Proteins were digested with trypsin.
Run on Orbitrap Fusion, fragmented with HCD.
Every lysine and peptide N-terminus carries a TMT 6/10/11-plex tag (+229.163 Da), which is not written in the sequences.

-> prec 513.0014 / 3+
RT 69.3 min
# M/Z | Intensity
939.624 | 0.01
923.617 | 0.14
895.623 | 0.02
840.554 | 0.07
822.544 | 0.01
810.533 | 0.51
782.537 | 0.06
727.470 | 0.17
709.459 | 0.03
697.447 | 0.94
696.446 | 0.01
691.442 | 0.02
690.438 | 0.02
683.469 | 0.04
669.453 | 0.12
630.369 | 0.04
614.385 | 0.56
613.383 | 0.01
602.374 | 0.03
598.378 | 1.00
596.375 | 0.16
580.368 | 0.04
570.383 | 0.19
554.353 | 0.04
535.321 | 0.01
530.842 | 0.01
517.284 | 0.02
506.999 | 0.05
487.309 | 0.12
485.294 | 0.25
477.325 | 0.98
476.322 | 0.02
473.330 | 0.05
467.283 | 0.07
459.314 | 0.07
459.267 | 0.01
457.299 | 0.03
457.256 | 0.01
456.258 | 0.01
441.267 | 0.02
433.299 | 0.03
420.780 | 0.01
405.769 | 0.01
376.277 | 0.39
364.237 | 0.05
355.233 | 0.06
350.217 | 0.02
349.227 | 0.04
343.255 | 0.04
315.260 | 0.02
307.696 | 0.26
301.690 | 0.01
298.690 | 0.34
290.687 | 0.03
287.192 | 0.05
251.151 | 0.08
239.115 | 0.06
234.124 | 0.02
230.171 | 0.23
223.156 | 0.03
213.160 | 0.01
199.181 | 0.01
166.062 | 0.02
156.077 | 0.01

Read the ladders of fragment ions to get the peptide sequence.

Precursor m/z 513.0014 at 3+ works out to 1535.982 Da neutral mass.

y series | from C-terminus | start H2O + H+ (19.018):
y1 376.277: +357.259 = K(+229.16)
y2 477.325: +101.048 = T
y3 614.385: +137.060 = H
y4 727.470: +113.085 = L/I
y5 840.554: +113.084 = L/I
y6 939.624: +99.070 = V
From the last y ion up to MH+: 597.37 = a gap (residues unknown)

b-ion series, N-terminus onward, starting at 1.007 (a proton):
b1 287.192: +286.185 = G with the terminal +229.16
b3 485.294: +198.102 = a gap that may be P + T (this step gives no order)
b4 598.378: +113.084 = L/I
b5 697.447: +99.069 = V
b6 810.533: +113.086 = L/I
b7 923.617: +113.084 = L/I
Last b -> MH+ - H2O (whole peptide): 595.36 = a gap (residues unknown)

Partial sequence: G{198.102}LVLLHTK. L stands for leucine or isoleucine, which have the same mass.

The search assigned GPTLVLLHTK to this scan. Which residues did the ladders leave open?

Gap 198.102 -> PT (198.100)
Whole peptide: calculated 1535.980 Da, measured 1535.982.

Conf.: very strong
What each peak is: 598.378 b4 | 477.325 y2 | 697.447 b5 | 614.385 y3 | 810.533 b6 | 376.277 y1 | 298.690 y3-H2O^2+ | 307.696 y3^2+ | 485.294 b3 | 230.171 whole tag | 570.383 a4 | 727.470 y4 | 596.375 y3-H2O | 923.617 b7 | 669.453 a5 | 251.151 internal LH | 459.314 y2-H2O | 467.283 b3-H2O | 840.554 y5 | 355.233 y4-H2O^2+ | 782.537 a6 | 239.115 internal HT | 287.192 b1 | 506.999 precursor-H2O^3+ | 364.237 y4^2+ | 580.368 b4-H2O | 457.299 a3 | 709.459 y4-H2O | 223.156 internal LH-CO | 895.623 a7 | 420.780 y5^2+ | 822.544 y5-H2O | 939.624 y6 | 213.160 internal LV | 530.842 b8^2+